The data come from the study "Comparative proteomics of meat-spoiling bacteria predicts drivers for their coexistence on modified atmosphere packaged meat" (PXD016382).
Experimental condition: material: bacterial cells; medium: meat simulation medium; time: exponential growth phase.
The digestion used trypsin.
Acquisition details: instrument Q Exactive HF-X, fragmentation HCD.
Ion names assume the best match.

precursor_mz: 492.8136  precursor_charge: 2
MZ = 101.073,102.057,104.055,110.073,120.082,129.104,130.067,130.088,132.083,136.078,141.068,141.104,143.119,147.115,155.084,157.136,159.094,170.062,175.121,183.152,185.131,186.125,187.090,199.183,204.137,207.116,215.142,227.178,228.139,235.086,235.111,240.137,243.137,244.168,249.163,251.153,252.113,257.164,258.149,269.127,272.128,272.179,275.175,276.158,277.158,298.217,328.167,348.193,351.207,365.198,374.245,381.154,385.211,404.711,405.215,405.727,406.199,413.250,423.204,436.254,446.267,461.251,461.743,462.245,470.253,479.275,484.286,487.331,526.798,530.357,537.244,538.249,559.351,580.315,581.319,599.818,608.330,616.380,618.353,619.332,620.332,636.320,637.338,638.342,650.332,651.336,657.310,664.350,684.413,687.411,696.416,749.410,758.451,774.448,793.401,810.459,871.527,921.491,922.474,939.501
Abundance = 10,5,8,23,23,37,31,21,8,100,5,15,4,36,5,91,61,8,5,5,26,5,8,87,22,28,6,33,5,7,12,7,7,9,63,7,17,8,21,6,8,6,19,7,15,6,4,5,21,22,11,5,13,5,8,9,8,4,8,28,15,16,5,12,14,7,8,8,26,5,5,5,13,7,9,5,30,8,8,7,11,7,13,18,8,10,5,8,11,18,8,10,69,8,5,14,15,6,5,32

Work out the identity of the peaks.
{"y(1)": 147.115, "y(2)": 275.175, "y(3)": 374.245, "y(4)": 487.331, "y(4)++": 244.168, "y(5)": 616.380, "y(6)": 687.411, "y(7)": 758.451, "b(2)": 227.178, "b(3)": 298.217, "y(1)-H2O": 129.104, "y(1)-NH3": 130.088, "y(2)-H2O": 257.164, "y(2)-NH3": 258.149, "a(2)": 199.183, "int(AAE)": 272.128, "int(LAAE)": 385.211, "immonium Q": 101.073, "immonium E": 102.057}

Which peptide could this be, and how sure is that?
LLAAELVQK (prob. 99%)

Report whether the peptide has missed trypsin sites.
No missed sites.

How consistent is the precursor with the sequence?
The calculated m/z comes out at 492.8080, for an error of +11.3 ppm.

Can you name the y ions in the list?
y1, y2, y3, y4, y5, y6 and y7.

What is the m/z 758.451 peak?
The annotation at m/z 758.451 is y(7), which stands for the last 7 residues (AAELVQK), charge 1+.